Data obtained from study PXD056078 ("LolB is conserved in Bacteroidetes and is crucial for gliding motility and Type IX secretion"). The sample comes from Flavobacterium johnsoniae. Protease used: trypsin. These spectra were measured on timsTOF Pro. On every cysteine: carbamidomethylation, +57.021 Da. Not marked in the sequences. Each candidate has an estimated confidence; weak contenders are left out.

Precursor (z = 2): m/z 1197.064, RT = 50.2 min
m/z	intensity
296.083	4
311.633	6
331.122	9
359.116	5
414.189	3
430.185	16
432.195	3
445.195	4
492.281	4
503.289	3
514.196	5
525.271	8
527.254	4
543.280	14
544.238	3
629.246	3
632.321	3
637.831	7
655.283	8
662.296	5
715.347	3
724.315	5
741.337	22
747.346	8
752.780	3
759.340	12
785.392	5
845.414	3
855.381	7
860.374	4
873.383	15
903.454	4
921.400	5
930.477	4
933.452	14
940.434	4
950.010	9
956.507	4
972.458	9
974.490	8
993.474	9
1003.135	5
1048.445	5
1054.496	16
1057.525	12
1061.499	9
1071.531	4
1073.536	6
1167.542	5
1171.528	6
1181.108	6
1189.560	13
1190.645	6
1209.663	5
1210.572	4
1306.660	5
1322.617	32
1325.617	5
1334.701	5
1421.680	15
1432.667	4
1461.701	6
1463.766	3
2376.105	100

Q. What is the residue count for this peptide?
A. Length: 21 residues.

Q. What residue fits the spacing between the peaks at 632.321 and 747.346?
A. That is a gap of 115.025, so it matches aspartate (D) (residue mass 115.027).

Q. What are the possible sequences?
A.
1. DNTVIESNVVNFQWDELDGAK | 99%

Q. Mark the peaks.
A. b3 331.122, b4 430.185, y5 503.289, b5-18 525.271, b5 543.280, int(WDEL) 544.238, y6 632.321, b6-17 655.283, b7-18 741.337, y7 747.346, b7 759.340, b8-18 855.381, b8 873.383, b9 972.458, b10-17 1054.496, y9 1061.499, b10 1071.531, y19-18^2 1073.536, b11-18 1167.542, y11 1322.617, y12 1421.680

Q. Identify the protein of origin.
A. Fibronectin, type III domain protein (Fjoh_0621, A5FMB7), residues 39 to 59.

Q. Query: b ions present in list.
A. b3, b4, b5, b7, b8, b9 and b10.

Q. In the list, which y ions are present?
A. y5, y6, y7, y9, y11 and y12.

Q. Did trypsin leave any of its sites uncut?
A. It has none.